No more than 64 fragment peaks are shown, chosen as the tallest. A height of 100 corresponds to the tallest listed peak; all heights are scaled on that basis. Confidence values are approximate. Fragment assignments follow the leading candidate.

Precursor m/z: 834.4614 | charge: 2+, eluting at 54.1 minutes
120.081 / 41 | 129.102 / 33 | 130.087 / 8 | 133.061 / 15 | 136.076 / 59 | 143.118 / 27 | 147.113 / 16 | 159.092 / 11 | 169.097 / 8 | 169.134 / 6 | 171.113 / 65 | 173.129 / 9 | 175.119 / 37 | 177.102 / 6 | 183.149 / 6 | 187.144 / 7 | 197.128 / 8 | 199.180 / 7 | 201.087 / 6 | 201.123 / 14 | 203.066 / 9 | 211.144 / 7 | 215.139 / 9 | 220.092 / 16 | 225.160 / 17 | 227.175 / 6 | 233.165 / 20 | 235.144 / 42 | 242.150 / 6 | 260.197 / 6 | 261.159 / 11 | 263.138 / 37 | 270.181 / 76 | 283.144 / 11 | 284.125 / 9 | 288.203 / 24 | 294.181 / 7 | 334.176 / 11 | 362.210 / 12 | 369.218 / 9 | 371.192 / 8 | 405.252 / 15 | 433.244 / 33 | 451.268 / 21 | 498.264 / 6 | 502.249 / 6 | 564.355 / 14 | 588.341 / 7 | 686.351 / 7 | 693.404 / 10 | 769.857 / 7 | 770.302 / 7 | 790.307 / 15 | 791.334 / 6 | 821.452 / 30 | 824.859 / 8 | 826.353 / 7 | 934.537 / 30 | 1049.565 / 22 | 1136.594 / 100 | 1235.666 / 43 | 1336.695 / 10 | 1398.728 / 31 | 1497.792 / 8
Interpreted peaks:
Imm-Y	136.076
a2+	143.118
b2+	171.113
y1+	175.119
internal-SD	203.066
internal-VY-CO	235.144
internal-IQ	242.150
internal-VY	263.138
b3+	270.181
y2+	288.203
internal-VVY	362.210
internal-IQE	371.192
a4+	405.252
b4+	433.244
y3+	451.268
y4+	564.355
y6+	821.452
y7+	934.537
y8+	1049.565
y9+	1136.594
y10+	1235.666
y11+	1398.728
y12+	1497.792
Assignment: AVVYVSDIQELYIR (good, 90%)
Modifications: none | Molecular formula: C77H122N18O23 | Calculated monoisotopic mass: 1666.8930 Da | Share of listed intensity explained: 63% | Bonds covered: 11 of 13 | Source protein: Nuclear pore membrane glycoprotein 210 (NUP210, Q8TEM1) | Location: 971-984 | Neutral mass: 1666.908 Da | Residues whose order the peaks leave open: A1-V2, Q9-E10

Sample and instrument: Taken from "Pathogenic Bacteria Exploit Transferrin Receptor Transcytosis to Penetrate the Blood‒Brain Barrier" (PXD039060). The sample was obtained from Homo sapiens. Conditions of this sample: strain: HBMEC (human brain microvascular endothelial cells). The proteins were cleaved with trypsin. The mass spectrometer used was Q Exactive HF, with HCD as the fragmentation method.